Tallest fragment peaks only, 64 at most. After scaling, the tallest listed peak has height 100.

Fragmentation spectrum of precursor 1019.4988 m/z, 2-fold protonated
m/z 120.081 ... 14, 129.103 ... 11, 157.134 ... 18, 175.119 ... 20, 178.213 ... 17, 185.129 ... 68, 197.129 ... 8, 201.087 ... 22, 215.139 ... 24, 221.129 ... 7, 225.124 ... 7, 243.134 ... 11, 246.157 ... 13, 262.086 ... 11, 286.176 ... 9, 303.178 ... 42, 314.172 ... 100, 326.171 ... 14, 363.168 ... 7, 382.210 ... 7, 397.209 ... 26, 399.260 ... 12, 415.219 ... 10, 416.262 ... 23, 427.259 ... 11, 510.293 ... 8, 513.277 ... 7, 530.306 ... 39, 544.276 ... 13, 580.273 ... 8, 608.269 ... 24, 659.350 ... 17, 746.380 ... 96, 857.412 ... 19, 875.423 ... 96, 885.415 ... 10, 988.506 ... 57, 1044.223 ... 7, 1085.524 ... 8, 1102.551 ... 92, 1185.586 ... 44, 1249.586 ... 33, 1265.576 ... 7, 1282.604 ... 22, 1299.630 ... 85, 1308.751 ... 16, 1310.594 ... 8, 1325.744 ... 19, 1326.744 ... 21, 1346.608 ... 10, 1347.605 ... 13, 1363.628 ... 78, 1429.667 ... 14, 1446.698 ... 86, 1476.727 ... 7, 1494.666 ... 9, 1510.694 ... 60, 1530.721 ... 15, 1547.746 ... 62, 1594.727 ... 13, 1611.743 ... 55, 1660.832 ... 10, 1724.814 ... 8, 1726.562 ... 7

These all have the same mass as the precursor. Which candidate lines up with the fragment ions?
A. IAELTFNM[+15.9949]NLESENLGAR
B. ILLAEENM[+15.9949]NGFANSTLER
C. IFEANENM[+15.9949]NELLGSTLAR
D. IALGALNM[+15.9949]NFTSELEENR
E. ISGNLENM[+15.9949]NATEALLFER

Answer A: IAELTFNM[+15.9949]NLESENLGAR. For the b and y ions, the match counts are 17 for A, 1 for B, 2 for C, 3 for D and 3 for E.

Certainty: high, 99%
What each peak is:
120.081	imm F
157.134	a2
175.119	y1
185.129	b2
197.129	int LT-18
201.087	int AE
215.139	int LT
225.124	int EL-18
243.134	int EL
246.157	y2
262.086	int NM[+15.9949]
286.176	a3
303.178	y3
314.172	b3
363.168	int TFN
399.260	a4
415.219	int AELT
416.262	y4
427.259	b4
510.293	b5-18
513.277	y5-17
530.306	y5
659.350	y6
746.380	y7
857.412	y8-18
875.423	y8
988.506	y9
1085.524	y10-17
1102.551	y10
1185.586	y11-64
1249.586	y11
1299.630	y12-64
1346.608	y12-17
1347.605	y12-17+i
1363.628	y12
1446.698	y13-64
1510.694	y13
1547.746	y14-64
1594.727	y14-17
1611.743	y14
1660.832	y15-64